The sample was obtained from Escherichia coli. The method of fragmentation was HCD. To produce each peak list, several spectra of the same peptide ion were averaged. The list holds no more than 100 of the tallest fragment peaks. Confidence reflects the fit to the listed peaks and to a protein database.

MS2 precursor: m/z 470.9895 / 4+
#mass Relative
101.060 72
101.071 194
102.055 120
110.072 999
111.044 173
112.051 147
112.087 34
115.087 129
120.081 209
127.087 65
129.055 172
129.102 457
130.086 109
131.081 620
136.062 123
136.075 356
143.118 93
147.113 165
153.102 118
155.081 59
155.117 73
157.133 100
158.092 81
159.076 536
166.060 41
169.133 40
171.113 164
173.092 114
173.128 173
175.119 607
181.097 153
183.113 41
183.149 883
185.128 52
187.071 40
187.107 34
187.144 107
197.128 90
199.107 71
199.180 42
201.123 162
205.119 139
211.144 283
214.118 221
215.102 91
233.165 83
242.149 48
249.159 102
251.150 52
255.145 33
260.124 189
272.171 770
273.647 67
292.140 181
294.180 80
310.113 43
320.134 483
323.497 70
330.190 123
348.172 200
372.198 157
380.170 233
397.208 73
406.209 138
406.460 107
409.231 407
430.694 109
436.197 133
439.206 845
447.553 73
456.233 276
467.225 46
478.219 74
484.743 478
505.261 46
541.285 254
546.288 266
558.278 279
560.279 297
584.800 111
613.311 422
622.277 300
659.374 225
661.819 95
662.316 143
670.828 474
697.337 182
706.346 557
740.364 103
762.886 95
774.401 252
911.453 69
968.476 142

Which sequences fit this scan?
{"SATPIAN[+0.9840]GSLGHDIHHPR": "almost certain, 99%"}

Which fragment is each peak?
y1 at 175.119, y2 at 272.171, y3 at 409.231, y3 2+ at 205.119, y4 at 546.288, y4 2+ at 273.647, y5 at 659.374, y5 2+ at 330.190, y6 at 774.401, y7 at 911.453, y7 2+ at 456.233, y8 at 968.476, y8 2+ at 484.743, y8 3+ at 323.497, y10 2+ at 584.800, y11 2+ at 613.311, y12 2+ at 670.828, y12 3+ at 447.553, y13 2+ at 706.346, y14 2+ at 762.886, y15 4+ at 406.209, b2 at 159.076, b3 at 260.124, y1-NH3 at 158.092, y2-NH3 at 255.145, y12-H2O 2+ at 661.819, y12-NH3 2+ at 662.316, y13-H2O 2+ at 697.337, a2 at 131.081, internal-LG-CO at 143.118, internal-AT-H2O at 155.081, internal-IA-CO at 157.133, internal-LG at 171.113, internal-AT at 173.092, internal-SL-CO at 173.128, internal-TP-H2O at 181.097, internal-SL-H2O at 183.113, internal-PI-CO at 183.149, internal-IA at 185.128, internal-AN[+0.9840] at 187.071, internal-TP at 199.107, internal-SL at 201.123, internal-PI at 211.144, internal-IH at 251.150, internal-GHD at 310.113, internal-PIAN[+0.9840] at 397.208, imm H at 110.072, imm R-NH3 at 112.087, y15 4+ 13C at 406.460